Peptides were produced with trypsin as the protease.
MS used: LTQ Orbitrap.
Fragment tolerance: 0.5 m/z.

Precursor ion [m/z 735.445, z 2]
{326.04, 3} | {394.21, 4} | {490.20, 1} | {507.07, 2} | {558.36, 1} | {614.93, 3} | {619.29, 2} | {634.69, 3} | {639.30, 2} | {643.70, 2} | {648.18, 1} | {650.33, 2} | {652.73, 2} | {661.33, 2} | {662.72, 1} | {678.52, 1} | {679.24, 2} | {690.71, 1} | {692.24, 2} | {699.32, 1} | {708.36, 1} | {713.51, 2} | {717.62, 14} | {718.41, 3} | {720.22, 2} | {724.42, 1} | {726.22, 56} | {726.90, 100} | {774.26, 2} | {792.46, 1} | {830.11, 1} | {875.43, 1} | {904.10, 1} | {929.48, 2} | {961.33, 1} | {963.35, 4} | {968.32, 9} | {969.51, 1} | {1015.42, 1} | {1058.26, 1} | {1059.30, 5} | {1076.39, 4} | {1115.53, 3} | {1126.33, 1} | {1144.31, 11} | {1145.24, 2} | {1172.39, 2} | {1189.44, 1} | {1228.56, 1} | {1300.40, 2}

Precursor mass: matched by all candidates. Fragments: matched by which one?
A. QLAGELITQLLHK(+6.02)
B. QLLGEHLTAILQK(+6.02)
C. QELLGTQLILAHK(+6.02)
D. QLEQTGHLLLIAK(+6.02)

B - QLLGEHLTAILQK(+6.02). Matched b and y ions: 2 for A, 14 for B, 1 for C and 2 for D.

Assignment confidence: 99%
Interpreted peaks:
726.22 p-H2O(2+)
1059.30 b10-NH3
963.35 b9
1076.39 b10
614.93 y11(2+)
1115.53 y10
679.24 y6